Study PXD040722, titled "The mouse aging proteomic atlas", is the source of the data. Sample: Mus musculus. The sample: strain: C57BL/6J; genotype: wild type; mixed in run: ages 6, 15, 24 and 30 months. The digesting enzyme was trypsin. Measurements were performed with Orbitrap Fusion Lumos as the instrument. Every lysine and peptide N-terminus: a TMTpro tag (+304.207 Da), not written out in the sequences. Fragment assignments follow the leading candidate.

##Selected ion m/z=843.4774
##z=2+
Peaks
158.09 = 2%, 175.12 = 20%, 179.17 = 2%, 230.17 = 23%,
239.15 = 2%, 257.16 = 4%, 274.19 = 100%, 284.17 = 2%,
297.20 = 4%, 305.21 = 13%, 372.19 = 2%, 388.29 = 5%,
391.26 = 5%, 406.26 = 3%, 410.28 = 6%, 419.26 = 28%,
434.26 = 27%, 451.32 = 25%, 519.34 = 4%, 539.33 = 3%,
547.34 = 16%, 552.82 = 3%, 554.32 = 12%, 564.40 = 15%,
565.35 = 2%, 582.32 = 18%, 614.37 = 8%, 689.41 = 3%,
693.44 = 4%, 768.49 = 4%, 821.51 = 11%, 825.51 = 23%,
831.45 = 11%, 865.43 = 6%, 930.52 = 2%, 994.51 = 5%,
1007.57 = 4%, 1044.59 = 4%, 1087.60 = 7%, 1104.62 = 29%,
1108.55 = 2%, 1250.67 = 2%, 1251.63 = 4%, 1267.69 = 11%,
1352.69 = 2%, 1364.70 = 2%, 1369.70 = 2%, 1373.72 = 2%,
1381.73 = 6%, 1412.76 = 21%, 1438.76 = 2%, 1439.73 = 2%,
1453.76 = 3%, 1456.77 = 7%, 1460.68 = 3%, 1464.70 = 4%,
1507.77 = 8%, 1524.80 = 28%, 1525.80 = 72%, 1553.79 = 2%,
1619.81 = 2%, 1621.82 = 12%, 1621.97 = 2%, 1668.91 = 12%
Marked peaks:
158.09	y1-NH3+
175.12	y1+
257.16	y2-NH3+
274.19	y2+
305.21	intact tag
372.19	y3-NH3+
391.26	a1+
419.26	b1+
552.82	y7++
554.32	a2+
582.32	b2+
821.51	y4+
831.45	internal PGEKD
865.43	b5+
930.52	internal PGEKDV
1007.57	y6+
1087.60	y7-NH3+
1104.62	y7+
1250.67	y8-NH3+
1267.69	y8+
1412.76	b7+
Ranking:
#1 NYPGEKDVR, 0.99
PTMs: only the fixed ones
Molecular formula: C62[13C]14H122N16[15N]4O22
Calculated mass: 1684.9394 Da
Error: +0.5 ppm
Share of listed intensity explained: 46%
Backbone bonds with an ion: 6 of 8
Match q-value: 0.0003